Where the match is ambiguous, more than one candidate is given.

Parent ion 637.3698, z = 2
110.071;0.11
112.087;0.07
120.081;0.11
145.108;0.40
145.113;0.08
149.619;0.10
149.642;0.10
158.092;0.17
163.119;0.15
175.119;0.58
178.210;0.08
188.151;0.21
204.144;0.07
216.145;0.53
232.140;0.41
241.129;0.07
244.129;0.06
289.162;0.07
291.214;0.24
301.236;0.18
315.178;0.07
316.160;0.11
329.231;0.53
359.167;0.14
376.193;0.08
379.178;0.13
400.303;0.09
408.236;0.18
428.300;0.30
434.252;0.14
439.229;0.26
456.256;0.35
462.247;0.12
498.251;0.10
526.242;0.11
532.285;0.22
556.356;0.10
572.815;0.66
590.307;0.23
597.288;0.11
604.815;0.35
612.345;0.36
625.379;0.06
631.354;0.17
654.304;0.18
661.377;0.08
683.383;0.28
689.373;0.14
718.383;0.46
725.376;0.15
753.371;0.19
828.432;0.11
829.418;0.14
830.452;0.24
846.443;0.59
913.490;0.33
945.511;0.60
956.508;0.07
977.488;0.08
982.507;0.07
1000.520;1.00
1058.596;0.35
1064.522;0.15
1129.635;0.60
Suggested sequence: (+144.10)-AIVQSVGVSGGR
Assignment confidence: 99%
Other candidates: none found
Mods: an iTRAQ 4-plex tag on the N-terminus
Calculated monoisotopic mass: 1272.7272 Da
Mass error: -1.7 ppm
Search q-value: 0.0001
Neutral mass: 1272.725 Da
Specificity: one end was not made by the enzyme
Peak annotations: {"112.087": "immonium R-NH3", "145.108": "whole tag", "158.092": "y(1)-NH3+", "175.119": "y(1)+", "188.151": "a(1)+", "216.145": "b(1)+", "232.140": "y(2)+", "244.129": "int(SVG)", "289.162": "y(3)+", "301.236": "a(2)+", "329.231": "b(2)+", "359.167": "y(4)-NH3+", "376.193": "y(4)+", "400.303": "a(3)+", "428.300": "b(3)+", "532.285": "y(6)+", "556.356": "b(4)+", "625.379": "b(5)-H2O+", "631.354": "y(7)+", "718.383": "y(8)+", "828.432": "y(9)-H2O+", "829.418": "y(9)-NH3+", "846.443": "y(9)+", "945.511": "y(10)+", "1058.596": "y(11)+"}

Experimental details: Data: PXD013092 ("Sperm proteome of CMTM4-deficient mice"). Species of origin: Mus musculus. Sample conditions: material: sperm; itraq mix: Cmtm4 knockout and wild type. Protease for the digest: trypsin. The spectra were recorded on Q Exactive.